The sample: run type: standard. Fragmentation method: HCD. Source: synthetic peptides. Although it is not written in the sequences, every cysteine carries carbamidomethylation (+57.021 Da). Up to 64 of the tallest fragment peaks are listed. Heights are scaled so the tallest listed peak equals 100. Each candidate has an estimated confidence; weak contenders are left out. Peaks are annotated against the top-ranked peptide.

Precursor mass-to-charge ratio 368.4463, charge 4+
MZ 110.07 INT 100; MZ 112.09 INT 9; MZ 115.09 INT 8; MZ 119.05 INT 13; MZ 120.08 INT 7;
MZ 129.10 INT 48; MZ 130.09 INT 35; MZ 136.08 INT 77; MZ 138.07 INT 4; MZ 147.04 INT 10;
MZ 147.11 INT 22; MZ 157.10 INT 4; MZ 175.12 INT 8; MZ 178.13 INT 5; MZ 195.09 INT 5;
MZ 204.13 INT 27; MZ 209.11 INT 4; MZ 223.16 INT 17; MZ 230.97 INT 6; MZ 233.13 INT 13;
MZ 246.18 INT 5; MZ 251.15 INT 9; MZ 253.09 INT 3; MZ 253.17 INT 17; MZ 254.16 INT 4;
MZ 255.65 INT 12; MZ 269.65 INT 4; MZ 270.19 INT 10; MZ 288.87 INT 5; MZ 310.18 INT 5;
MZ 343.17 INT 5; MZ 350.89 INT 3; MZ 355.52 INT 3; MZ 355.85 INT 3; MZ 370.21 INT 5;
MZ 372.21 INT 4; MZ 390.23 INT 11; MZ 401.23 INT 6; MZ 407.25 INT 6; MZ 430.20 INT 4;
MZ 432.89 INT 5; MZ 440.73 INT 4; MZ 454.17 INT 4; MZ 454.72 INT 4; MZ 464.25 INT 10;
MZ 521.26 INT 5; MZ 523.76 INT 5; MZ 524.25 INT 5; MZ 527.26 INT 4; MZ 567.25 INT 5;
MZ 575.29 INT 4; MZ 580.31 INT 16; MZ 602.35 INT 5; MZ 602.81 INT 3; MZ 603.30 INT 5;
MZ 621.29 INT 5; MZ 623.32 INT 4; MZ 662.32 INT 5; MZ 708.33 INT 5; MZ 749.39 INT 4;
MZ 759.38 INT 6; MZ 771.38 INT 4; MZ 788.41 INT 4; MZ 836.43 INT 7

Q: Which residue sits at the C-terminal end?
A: Lysine, written K.

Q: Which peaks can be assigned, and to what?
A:
* 110.07 = imm. H
* 112.09 = imm. R-NH3
* 129.10 = y1-H2O+
* 130.09 = y1-NH3+
* 136.08 = imm. Y
* 147.11 = y1+
* 204.13 = b3++
* 223.16 = a2+
* 251.15 = b2+
* 254.16 = RP internal
* 269.65 = b4++
* 270.19 = IR internal
* 310.18 = y2+
* 343.17 = GER internal
* 355.52 = b9+++
* 355.85 = b9+++ 13C
* 390.23 = b3-NH3+
* 401.23 = IRM internal
* 430.20 = SGER internal
* 454.72 = b8++
* 521.26 = b4-NH3+
* 527.26 = PSGER internal
* 749.39 = y6+
* 836.43 = y7+

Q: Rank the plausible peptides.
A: HIRMPSGERPYK
Est. probability: 99%
Alternative assignments: none close

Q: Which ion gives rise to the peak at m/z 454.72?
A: Ion: b8++. m/z: 454.72. Corresponds to the first 8 residues (HIRMPSGE), charge 2+.

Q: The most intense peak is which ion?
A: The ion imm. H gives the peak at m/z 110.07; it corresponds to the immonium ion of histidine.